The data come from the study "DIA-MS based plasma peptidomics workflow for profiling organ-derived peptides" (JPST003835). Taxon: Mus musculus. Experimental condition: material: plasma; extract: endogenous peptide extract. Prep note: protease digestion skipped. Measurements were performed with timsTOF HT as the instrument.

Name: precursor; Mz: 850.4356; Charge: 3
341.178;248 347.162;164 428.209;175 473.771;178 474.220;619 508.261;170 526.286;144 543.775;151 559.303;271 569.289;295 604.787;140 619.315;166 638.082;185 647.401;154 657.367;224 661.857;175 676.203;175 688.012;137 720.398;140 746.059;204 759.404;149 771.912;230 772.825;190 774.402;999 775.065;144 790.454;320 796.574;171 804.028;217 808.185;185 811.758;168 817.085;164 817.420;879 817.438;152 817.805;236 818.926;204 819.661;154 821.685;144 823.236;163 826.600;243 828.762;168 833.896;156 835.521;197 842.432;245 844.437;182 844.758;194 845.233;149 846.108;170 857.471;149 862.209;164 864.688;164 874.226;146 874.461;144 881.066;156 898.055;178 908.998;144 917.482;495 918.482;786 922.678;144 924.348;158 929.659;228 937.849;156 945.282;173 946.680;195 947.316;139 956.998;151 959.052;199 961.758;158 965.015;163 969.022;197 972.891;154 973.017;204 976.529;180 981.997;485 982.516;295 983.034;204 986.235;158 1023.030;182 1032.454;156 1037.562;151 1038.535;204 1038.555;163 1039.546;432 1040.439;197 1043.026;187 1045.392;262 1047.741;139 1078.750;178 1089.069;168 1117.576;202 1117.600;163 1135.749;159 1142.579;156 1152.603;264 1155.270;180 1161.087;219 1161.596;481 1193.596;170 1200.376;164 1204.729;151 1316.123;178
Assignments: 817.420 -> y14^2, 917.482 -> y16^2 +SI, 981.997 -> y17^2 +E, 1038.555 -> y18^2 +L, 1089.069 -> y19^2 +T, 1117.576 -> y20^2 +G, 1161.087 -> y21^2 +S, 774.402 -> y21^3, 474.220 -> b5, 973.017 -> b18^2, 1152.603 -> y21-17^2, 569.289 -> b6-18, 1193.596 -> b22-17^2, 844.437 -> prec-18^3, 844.758 -> prec-17^3, 1161.596 -> y21^2 iso1
Shortlist:
  DLSGTLESIPDKLKEFGNTLEDK | 0.90
Calculated mass: 2548.2908 Da; Share of listed intensity explained: 28%; Bond coverage: 8 of 22; Protein match: Apolipoprotein C-I (Apoc1, P34928); Protein's organism: Mus musculus; Neutral mass: 2548.285 Da; Residues whose order the peaks leave open: D1-L2, S8-I9, P10-N18, T19-K23